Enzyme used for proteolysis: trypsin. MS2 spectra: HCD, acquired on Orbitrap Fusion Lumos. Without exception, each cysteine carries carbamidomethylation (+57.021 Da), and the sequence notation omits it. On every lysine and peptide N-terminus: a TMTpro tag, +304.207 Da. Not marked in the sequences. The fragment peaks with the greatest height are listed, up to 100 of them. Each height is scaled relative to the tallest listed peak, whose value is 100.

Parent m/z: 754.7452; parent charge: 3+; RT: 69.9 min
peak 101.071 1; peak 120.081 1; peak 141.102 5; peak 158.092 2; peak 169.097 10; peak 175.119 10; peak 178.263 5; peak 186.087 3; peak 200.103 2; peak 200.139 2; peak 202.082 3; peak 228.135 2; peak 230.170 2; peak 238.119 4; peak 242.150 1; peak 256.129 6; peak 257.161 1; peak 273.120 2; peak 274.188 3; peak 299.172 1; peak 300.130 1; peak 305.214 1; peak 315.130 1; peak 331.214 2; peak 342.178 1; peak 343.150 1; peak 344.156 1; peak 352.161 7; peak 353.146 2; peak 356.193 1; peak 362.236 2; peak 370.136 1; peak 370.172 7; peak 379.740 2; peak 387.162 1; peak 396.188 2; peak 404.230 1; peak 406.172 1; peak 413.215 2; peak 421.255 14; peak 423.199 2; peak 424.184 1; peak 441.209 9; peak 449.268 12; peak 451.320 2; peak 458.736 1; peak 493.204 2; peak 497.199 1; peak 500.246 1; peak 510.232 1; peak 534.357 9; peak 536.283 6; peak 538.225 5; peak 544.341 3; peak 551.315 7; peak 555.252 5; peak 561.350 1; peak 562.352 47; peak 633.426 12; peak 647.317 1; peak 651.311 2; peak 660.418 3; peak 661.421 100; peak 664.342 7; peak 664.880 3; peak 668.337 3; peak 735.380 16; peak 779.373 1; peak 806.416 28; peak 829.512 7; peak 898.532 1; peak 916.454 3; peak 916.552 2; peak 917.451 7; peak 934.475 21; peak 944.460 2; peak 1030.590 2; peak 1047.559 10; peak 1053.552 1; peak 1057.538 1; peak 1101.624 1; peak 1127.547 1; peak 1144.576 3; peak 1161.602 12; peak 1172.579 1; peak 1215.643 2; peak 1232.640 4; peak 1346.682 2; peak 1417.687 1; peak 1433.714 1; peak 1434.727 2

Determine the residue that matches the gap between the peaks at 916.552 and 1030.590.
A residue mass of 114.043, that of asparagine (N), matches the observed gap of 114.038.

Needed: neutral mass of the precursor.
That works out to 2261.214 Da: (m/z − 1.00728) × 3.

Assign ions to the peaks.
175.119 y1; 274.188 y2; 421.255 y3; 536.283 y4; 664.342 y5; 735.380 y6; 806.416 y7; 934.475 y8; 1047.559 y9; 1161.602 y10; 1232.640 y11; 1346.682 y12; 1433.714 y13; 362.236 b1; 449.268 b2; 562.352 b3; 661.421 b4; 829.512 b6; 916.552 b7; 1030.590 b8; 1101.624 b9; 158.092 y1-NH3; 257.161 y2-NH3; 404.230 y3-NH3; 647.317 y5-NH3; 917.451 y8-NH3; 458.736 y8-H2O++; 1144.576 y10-NH3; 544.341 b3-H2O; 898.532 b7-H2O; 534.357 a3; 633.426 a4; 141.102 int PA-CO; 169.097 int PA; 186.087 int NA; 200.103 int QA; 200.139 int NL-CO; 202.082 int SN; 228.135 int NL; 238.119 int PAS-H2O; 242.150 int LQ; 256.129 int PAS; 273.120 int ASN; 299.172 int ANL; 300.130 int NAN; 315.130 int AQD; 344.156 int ASNA; 356.193 int NLQ; 370.172 int PASN; 387.162 int SNAN; 413.215 int NANL; 441.209 int PASNA; 555.252 int PASNAN; 101.071 immonium Q; 120.081 immonium F; 305.214 intact tag; 1434.727 y13 isotope

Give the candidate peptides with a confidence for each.
GSLVPASNANLQAAQDFVR (firm, 99%)

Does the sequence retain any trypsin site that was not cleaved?
There are none.

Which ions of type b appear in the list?
b1, b2, b3, b4, b6, b7, b8 and b9.